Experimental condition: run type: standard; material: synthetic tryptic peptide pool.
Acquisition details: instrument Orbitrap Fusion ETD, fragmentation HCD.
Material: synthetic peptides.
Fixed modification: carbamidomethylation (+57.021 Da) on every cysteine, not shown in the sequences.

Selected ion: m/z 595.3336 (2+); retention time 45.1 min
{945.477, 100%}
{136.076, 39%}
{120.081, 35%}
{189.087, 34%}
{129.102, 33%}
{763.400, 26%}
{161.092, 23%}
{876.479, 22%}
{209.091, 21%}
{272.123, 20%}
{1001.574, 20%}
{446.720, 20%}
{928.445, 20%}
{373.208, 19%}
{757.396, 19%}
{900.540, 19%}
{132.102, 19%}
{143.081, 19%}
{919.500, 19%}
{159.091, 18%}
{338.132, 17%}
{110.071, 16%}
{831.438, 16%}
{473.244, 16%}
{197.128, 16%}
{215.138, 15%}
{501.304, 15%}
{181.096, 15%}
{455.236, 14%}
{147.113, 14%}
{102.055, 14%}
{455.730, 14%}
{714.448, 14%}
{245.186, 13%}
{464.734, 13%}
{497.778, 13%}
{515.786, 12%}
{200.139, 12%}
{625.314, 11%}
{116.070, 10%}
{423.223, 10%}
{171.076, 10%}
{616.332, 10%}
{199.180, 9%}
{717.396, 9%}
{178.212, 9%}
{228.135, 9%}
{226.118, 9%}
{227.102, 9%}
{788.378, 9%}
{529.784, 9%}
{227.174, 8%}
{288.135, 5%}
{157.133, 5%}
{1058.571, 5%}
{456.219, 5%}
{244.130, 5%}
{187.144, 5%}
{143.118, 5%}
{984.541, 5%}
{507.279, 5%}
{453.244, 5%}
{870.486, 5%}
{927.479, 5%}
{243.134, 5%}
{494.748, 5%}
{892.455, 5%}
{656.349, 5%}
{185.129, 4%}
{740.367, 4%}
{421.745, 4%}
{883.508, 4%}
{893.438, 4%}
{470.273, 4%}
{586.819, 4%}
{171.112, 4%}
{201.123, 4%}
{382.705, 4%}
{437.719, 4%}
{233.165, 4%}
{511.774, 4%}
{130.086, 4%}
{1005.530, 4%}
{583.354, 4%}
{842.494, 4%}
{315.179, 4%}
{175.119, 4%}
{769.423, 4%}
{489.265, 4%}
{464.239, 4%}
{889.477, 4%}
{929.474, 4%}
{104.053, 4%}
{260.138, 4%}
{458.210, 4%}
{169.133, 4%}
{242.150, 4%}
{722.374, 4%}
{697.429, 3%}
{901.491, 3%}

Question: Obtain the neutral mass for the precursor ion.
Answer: 1188.653 Da, where the mass equals 2 times (m/z − 1.00728).

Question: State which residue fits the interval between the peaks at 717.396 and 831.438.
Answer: The two peaks differ by 114.042; this matches asparagine (N), residue mass 114.043.

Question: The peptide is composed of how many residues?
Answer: 10 residues.

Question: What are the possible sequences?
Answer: STTWKLNNLL (confidence 0.99)

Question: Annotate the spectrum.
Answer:
* 132.102 = y1+
* 159.091 = imm. W
* 161.092 = a2+
* 171.076 = b2-H2O+
* 189.087 = b2+
* 227.174 = y2-H2O+
* 245.186 = y2+
* 272.123 = b3-H2O+
* 458.210 = b4-H2O+
* 464.239 = b8-H2O++
* 464.734 = b8-NH3++
* 470.273 = int(KLNN)
* 473.244 = b8++
* 529.784 = b9++
* 586.819 = prec-NH3++
* 697.429 = y6-NH3+
* 714.448 = y6+
* 717.396 = b6+
* 831.438 = b7+
* 883.508 = y7-NH3+
* 900.540 = y7+
* 927.479 = b8-H2O+
* 928.445 = b8-NH3+
* 945.477 = b8+
* 984.541 = y8-NH3+
* 1001.574 = y8+
* 1058.571 = b9+

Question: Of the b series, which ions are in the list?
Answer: b2, b6, b7, b8 and b9.

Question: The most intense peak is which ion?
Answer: m/z 945.477 is due to b8+, that is, the first 8 residues (STTWKLNN), charge 1+.

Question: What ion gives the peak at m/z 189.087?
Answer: Ion: b2+. m/z: 189.087. Corresponds to the first 2 residues (ST), charge 1+.

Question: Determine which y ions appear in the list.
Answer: y1, y2, y6, y7 and y8.